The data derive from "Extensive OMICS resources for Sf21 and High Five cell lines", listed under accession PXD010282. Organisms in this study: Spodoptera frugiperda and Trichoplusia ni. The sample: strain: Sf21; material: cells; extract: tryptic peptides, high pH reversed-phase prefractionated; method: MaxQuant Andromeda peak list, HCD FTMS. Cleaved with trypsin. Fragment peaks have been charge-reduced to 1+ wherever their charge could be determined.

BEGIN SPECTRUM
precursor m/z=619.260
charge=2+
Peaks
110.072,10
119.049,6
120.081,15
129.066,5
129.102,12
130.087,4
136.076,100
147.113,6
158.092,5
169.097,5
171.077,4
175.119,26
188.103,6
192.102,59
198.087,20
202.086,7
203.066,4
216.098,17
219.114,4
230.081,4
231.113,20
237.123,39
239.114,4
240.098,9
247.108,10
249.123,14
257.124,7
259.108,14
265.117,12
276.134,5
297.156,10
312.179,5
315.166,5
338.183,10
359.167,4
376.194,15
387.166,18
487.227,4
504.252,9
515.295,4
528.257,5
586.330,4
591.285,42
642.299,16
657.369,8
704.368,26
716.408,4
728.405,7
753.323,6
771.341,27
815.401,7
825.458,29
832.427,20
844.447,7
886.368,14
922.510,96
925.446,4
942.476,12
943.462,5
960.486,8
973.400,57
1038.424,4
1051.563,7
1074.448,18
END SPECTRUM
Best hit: YTSDENW(kyn)YR
Probability correct: 90%
Could also be: none
Mods: oxidation to kynurenine on W7 | Formula: C54H72N14O20 | Share of listed intensity explained: 35% | Bonds covered: 8 of 8 | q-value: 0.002 | Residues whose order the peaks leave open: none
Fragment assignments: 136.076 = imm Y, 158.092 = y1-NH3, 175.119 = y1, 237.123 = a2, 247.108 = b2-H2O, 265.117 = b2, 338.183 = y2, 528.257 = y3, 642.299 = y4, 771.341 = y5, 886.368 = y6, 973.400 = y7, 1074.448 = y8